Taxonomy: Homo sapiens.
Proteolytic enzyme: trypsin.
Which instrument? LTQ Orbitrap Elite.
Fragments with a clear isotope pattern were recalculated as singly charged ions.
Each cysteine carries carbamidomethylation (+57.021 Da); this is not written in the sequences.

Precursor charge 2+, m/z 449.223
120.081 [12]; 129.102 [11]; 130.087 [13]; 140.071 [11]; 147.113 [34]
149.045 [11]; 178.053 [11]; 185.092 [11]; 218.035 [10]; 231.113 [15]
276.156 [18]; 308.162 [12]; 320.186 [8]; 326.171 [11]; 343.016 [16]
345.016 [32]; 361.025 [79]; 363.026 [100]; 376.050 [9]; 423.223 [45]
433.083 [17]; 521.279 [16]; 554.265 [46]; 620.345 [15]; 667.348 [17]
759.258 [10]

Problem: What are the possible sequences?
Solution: ETLMFEK
Reliability: near certain, 99%

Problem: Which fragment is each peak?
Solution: 554.27: y4, 423.22: y3, 147.11: y1, 276.16: y2, 667.35: y5, 130.09: y1-NH3, 120.08: Imm-F, 326.17: b3-H2O, 129.10: y1-H2O

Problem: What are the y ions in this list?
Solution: y1, y2, y3, y4 and y5.